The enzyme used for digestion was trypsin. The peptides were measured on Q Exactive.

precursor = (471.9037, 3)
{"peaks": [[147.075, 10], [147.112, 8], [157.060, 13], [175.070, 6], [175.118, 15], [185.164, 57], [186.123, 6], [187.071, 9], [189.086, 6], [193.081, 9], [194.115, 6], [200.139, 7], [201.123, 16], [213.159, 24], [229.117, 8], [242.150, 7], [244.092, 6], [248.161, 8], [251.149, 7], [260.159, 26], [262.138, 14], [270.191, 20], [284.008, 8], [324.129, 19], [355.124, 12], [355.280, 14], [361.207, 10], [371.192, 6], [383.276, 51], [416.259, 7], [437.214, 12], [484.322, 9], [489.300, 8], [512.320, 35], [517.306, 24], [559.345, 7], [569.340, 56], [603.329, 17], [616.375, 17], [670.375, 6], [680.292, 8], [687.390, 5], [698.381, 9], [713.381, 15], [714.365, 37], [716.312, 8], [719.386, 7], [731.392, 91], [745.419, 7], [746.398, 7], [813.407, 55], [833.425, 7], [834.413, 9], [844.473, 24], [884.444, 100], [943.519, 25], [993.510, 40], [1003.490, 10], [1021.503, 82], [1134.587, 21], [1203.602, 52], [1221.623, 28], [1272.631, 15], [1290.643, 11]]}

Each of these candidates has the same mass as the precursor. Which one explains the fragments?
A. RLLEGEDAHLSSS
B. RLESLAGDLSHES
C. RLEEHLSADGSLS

RLLEGEDAHLSSS, listed as A.

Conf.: very high
Peak identities:
y2-H2O: 175.070
internal-EG: 187.071
y2: 193.081
internal-LS: 201.123
internal-HL: 251.149
b2: 270.191
internal-DAH: 324.129
a3: 355.280
b3: 383.276
internal-DAHL: 437.214
a4: 484.322
b4: 512.320
b5: 569.340
b6: 698.381
y7: 716.312
b7: 813.407
b8: 884.444
a9: 993.510
b9-H2O: 1003.490
b9: 1021.503
b10: 1134.587
b11-H2O: 1203.602
b11: 1221.623
b12-H2O: 1290.643